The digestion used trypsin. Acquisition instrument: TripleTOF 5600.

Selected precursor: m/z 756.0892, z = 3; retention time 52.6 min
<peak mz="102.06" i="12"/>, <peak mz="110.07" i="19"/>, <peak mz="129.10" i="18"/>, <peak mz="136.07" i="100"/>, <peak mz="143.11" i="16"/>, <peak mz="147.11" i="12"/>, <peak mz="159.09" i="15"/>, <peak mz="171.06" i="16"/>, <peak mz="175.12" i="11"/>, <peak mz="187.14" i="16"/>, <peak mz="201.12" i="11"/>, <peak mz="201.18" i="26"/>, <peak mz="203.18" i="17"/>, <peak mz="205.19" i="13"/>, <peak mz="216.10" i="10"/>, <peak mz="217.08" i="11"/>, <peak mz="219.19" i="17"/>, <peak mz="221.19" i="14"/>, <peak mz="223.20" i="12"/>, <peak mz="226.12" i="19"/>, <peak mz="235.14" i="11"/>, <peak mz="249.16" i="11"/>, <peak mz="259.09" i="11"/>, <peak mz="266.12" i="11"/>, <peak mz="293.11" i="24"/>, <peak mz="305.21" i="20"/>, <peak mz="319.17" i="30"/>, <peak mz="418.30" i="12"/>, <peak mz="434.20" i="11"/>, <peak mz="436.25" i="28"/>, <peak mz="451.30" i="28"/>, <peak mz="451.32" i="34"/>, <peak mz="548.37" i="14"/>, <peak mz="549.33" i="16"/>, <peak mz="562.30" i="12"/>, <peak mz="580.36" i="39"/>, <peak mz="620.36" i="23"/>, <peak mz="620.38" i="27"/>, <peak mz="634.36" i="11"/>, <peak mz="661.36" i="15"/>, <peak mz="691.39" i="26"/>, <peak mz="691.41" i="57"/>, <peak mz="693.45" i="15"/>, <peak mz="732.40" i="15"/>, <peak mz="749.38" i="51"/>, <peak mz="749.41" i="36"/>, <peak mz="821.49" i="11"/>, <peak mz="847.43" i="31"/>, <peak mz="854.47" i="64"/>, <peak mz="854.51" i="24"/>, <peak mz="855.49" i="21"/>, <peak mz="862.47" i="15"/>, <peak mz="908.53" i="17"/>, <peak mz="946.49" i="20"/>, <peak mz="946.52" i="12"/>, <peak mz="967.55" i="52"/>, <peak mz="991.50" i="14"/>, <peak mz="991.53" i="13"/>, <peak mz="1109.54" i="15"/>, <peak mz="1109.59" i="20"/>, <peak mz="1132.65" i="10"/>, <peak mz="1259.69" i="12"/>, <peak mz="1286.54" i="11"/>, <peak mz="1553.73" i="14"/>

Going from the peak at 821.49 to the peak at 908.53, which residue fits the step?
The spacing comes out at 87.04. That corresponds to serine (S), residue mass 87.03.

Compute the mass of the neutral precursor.
The expression (m/z − 1.00728) × 3 evaluates to 2265.246 Da.

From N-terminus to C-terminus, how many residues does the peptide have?
A total of 14 residues.

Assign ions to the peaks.
451.32 y1+ | 580.36 y2+ | 693.45 y3+ | 821.49 y4+ | 908.53 y5+ | 436.25 b1+ | 549.33 b2+ | 620.38 b3+ | 691.41 b4+ | 854.47 b5+ | 967.55 b6+ | 1259.69 b8+ | 102.06 Imm-E | 136.07 Imm-Y | 305.21 tag ion

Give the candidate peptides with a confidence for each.
(+304.21)-MLAAYLYEVSQLEK(+304.21) - confident

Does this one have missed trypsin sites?
No site was missed.

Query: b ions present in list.
b1, b2, b3, b4, b5, b6 and b8.

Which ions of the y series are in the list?
y1, y2, y3, y4 and y5.

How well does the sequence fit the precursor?
Referenced to the computed m/z of 756.0919, the error is -3.6 ppm.